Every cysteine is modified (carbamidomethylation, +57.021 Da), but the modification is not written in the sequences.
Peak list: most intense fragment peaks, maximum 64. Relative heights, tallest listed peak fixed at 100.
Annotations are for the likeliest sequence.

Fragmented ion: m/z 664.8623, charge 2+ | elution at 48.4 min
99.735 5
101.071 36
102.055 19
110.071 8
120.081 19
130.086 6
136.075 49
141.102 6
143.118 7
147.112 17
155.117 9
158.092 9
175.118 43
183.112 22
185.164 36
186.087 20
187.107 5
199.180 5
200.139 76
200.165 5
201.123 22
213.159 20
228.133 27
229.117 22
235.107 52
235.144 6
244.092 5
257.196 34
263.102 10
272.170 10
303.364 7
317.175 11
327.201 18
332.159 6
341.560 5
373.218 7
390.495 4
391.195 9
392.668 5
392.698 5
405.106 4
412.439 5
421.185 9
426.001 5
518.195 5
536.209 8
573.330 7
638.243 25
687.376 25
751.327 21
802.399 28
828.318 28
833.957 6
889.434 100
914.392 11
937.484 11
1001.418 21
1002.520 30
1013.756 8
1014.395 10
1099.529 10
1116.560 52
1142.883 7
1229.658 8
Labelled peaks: y1+ (175.118); y2+ (272.170); y3+ (373.218); y5+ (573.330); y6+ (687.376); y7+ (802.399); y8+ (889.434); y9+ (1002.520); y10+ (1116.560); b2+ (213.159); b3+ (327.201); y1-NH3+ (158.092); y7-H2O++ (392.698); y10-NH3+ (1099.529); a2+ (185.164)
Putative peptide: VLNLSDNSLTPR [high]
Mods: none; Molecular formula: C56H97N17O20; Calculated mass: 1327.7096 Da; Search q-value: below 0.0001; Source protein: Putative ran gtpase-activating protein (G4VD08); Position in protein: 231-242; Measured neutral mass: 1327.710 Da; Stretches of unproven order: V1-L2, S8-L9
Probably co-isolated: LDVSYLCEDSK (2+, m/z 664.81): y1+ (147.112); b2+ (229.117); y5+ (638.243); y6+ (751.327); y7+ (914.392); y8+ (1001.418)

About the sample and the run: The sample comes from Schistosoma mansoni. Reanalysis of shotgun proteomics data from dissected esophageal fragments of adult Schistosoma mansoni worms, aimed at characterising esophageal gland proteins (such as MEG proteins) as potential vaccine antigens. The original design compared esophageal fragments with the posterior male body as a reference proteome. Sample conditions: material: esophageal fragment of adult worm; time: adult, 45 days after mouse infection. Proteins were cut into peptides with trypsin. Acquired on Q Exactive HF.